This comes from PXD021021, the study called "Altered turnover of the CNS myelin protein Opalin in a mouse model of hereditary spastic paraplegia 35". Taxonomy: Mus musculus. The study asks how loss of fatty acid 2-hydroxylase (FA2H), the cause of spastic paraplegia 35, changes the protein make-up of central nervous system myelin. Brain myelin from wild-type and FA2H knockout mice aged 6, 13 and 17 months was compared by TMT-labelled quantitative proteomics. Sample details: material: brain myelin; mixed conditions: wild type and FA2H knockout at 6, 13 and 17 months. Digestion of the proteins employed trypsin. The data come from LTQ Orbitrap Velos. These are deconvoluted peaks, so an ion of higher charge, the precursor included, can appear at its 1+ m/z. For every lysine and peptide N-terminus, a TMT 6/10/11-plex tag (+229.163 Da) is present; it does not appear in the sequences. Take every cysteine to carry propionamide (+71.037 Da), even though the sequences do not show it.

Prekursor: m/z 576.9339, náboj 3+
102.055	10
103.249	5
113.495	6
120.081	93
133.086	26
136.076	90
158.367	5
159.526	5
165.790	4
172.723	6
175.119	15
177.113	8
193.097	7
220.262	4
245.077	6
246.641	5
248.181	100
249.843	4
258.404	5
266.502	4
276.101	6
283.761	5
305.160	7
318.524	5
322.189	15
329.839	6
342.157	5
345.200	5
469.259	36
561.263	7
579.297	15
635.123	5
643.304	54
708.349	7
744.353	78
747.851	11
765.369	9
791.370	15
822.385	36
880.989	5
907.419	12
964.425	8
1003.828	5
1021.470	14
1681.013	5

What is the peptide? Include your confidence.
FSDEGGYTCFFR
Chance of being right: 0.99
Next best: n/a

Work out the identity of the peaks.
imm E 102.055
imm F 120.081
imm Y 136.076
y1+ 175.119
internal DE 245.077
internal TC 276.101
y2-NH3+ 305.160
y2+ 322.189
y3+ 469.259
b3+ 579.297
y4+ 643.304
b4+ 708.349
y5+ 744.353
b5+ 765.369
b6+ 822.385
y6+ 907.419
y7+ 964.425
y8+ 1021.470

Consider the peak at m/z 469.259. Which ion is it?
The annotation at m/z 469.259 is y3+, which stands for the last 3 residues (FFR), charge 1+.

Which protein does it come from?
Myelin-oligodendrocyte glycoprotein (Mog, Q61885), residues 118 to 129.